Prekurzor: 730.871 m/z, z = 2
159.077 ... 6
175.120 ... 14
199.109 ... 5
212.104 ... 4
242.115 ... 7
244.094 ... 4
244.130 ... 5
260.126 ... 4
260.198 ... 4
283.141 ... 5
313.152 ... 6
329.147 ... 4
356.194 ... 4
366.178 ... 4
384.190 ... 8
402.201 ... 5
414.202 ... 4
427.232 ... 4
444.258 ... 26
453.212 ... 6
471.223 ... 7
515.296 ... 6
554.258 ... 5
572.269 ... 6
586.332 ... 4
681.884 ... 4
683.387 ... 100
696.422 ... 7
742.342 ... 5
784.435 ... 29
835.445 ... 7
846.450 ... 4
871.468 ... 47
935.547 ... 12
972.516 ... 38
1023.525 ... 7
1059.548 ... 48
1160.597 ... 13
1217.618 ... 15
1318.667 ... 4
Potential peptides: {"AATGTSTSTPAAPTAR": 0.99}
PTMs: none; Chemical formula: C59H101N19O24; Explained intensity: 82%; Cleavages seen: 12 of 15; Precursor neutral mass: 1459.727 Da; Order not shown by the fragments: P13-A15
Labelled peaks:
ion	m/z
y(1)	175.120
y(4)	444.258
y(5)	515.296
y(6)	586.332
y(7)	683.387
y(8)	784.435
y(9)	871.468
y(10)	972.516
y(11)	1059.548
y(12)	1160.597
y(13)	1217.618
y(14)	1318.667
b(3)	244.130
b(5)	402.201
y(4)-NH3	427.232
b(4)-H2O	283.141
b(5)-H2O	384.190
b(6)-H2O	471.223
b(7)-H2O	572.269
internal TG	159.077
internal TP	199.109
internal TGT-H2O	242.115
internal TGT	260.126

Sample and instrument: The sample is from Homo sapiens. Adenoviral overexpression of Flag-cFeimin in HSkMC, 48 h differentiation, anti-DYKDDDK agarose pull-down, Coomassie SDS-PAGE, gel regions 50-75 kDa and 75-150 kDa excised for in-gel digestion and LC-MS/MS on Orbitrap Fusion. The sample: strain: HSkMC; material: skeletal muscle cells; genotype: overexpression of Flag-tagged cFeimin; treatment: adenoviral infection; bait Flag-cFeimin; time: 48 h differentiation; extract: anti-Flag (DYKDDDK) agarose pull-down; fraction: gel region 50-75 kDa. The peptides result from digestion with trypsin. Tandem mass spectra were obtained on Orbitrap Fusion by means of HCD fragmentation.